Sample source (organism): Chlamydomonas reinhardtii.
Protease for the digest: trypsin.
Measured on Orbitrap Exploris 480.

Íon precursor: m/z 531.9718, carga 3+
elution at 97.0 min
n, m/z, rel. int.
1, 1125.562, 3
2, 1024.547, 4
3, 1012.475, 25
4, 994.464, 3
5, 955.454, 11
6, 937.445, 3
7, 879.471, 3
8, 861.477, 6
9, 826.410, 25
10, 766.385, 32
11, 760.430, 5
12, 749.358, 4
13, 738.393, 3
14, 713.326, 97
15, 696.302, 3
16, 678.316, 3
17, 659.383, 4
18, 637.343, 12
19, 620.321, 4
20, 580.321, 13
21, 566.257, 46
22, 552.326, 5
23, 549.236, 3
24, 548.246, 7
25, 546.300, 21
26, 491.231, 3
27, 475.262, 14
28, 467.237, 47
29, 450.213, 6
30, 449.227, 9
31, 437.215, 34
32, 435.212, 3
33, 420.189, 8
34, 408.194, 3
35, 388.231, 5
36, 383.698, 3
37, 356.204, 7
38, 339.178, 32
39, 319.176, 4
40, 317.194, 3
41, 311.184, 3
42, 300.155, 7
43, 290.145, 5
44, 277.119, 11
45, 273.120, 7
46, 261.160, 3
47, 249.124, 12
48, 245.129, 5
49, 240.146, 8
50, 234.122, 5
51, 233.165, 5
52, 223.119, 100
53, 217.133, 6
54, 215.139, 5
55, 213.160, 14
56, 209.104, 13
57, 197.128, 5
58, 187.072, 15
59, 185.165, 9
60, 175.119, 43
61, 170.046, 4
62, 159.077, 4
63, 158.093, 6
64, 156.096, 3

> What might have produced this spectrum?
1. VLIPFYTTIASAAAR | near certain, 99%

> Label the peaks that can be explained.
y(1) at 175.119 | y(3) at 317.194 | y(4) at 388.231 | y(5) at 475.262 | y(6) at 546.300 | y(7) at 659.383 | y(8) at 760.430 | y(9) at 861.477 | y(10) at 1024.547 | b(2) at 213.160 | y(1)-NH3 at 158.093 | a(2) at 185.165

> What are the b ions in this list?
b2.

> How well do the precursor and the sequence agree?
The error is +0.6 ppm relative to the theoretical m/z of 531.9715.

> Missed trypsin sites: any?
No missed sites.

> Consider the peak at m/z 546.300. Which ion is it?
m/z 546.300 represents y(6), namely the last 6 residues (ASAAAR), charge 1+.